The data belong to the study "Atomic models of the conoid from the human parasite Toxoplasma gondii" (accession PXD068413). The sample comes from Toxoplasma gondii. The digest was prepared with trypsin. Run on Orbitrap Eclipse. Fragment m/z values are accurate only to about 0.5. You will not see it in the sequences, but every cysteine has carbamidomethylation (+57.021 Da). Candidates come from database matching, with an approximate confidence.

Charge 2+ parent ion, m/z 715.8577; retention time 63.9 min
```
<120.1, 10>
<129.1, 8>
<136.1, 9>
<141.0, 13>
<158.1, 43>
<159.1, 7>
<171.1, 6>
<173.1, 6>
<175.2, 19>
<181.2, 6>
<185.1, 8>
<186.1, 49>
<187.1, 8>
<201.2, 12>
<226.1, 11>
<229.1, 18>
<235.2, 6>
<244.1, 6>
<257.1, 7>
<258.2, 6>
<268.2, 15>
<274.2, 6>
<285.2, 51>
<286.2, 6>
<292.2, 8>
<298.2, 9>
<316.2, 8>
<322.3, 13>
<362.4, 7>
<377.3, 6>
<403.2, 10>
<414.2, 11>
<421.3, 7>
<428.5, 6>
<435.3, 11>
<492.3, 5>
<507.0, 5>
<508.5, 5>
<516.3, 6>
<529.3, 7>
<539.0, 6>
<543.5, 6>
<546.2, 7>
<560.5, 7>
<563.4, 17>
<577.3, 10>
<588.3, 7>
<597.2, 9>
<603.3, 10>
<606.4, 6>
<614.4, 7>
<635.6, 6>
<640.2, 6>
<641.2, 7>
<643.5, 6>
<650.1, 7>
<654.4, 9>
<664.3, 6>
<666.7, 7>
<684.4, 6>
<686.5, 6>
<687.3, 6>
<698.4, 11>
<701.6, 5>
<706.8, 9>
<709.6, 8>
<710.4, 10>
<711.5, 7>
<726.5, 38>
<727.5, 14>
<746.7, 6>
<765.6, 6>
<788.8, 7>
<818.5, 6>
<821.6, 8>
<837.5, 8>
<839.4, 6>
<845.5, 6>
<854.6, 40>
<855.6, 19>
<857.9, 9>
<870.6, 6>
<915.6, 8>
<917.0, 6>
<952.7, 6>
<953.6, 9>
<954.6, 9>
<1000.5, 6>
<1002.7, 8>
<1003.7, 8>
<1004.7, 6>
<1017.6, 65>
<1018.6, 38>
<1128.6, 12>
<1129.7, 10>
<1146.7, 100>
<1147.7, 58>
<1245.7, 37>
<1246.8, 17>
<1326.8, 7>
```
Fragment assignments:
| m/z | ion |
|---|---|
| 120.1 | Imm-F |
| 136.1 | Imm-Y |
| 158.1 | a2 |
| 175.2 | y1 |
| 186.1 | b2 |
| 257.1 | a3 |
| 268.2 | b3-NH3 |
| 285.2 | b3 |
| 322.3 | y2 |
| 414.2 | b4 |
| 435.3 | y3 |
| 563.4 | y4 |
| 577.3 | b5 |
| 687.3 | b6-H2O |
| 706.8 | p-H2O++ |
| 726.5 | y5 |
| 727.5 | y5 13C |
| 837.5 | y6-NH3 |
| 854.6 | y6 |
| 855.6 | y6 13C |
| 1000.5 | y7-NH3 |
| 1017.6 | y7 |
| 1018.6 | y7 13C |
| 1128.6 | y8-H2O |
| 1129.7 | y8-H2O 13C |
| 1146.7 | y8 |
| 1147.7 | y8 13C |
| 1245.7 | y9 |
| 1246.8 | y9 13C |
Top hit: NAVEYQYQLFR, probability 0.99
Calculated mass: 1429.6990 Da
Precursor mass error: +1.3 ppm
Matched intensity: 59%
Bond coverage: 9 of 10
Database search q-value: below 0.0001
Species: Toxoplasma gondii
Order not shown by the fragments: N1-A2